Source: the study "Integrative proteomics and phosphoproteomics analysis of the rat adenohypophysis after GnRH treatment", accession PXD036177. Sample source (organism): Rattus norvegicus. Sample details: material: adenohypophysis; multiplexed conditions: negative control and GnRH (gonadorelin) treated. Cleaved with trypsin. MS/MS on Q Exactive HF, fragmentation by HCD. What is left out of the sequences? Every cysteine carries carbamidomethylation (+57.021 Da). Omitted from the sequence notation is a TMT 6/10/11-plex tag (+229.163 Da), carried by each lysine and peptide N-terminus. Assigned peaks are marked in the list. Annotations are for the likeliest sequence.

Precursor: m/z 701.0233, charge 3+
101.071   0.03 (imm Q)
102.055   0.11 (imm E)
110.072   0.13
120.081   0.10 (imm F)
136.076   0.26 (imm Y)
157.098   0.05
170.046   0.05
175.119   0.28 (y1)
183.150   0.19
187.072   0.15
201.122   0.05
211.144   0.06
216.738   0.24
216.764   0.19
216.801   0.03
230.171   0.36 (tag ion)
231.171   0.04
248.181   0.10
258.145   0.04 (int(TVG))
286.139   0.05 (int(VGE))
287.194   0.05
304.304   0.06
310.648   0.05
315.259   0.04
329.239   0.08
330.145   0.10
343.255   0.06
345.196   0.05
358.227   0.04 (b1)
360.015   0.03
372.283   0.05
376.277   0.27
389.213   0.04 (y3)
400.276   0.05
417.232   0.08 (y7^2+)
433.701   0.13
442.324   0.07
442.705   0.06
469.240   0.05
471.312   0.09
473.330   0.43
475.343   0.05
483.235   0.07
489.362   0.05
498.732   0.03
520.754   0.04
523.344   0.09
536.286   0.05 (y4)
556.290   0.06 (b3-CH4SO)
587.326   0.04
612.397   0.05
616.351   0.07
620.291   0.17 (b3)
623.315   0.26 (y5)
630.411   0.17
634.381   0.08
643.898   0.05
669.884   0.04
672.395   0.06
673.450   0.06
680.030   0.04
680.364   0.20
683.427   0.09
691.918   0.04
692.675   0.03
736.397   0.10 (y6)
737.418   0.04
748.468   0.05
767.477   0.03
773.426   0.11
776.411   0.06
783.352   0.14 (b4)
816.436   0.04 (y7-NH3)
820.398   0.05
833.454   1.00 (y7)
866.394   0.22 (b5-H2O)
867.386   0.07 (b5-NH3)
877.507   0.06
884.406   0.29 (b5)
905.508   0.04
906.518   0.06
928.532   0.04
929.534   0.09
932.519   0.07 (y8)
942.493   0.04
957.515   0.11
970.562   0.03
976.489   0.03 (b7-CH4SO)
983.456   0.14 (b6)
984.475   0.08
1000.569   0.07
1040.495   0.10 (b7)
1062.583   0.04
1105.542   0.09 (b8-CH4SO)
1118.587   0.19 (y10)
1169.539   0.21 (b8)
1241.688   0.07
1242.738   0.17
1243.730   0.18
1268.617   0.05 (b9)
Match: QM[Oxidation]DYTVGEVPISFVDR
Est. probability: 99%
Mods: oxidation on M2
Chemical formula: C90[13C]4H146N21[15N]O30S
Monoisotopic mass: 2100.0400 Da
Precursor mass error: +3.8 ppm
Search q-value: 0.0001
Residues whose order the peaks leave open: M2-D3, V14-D15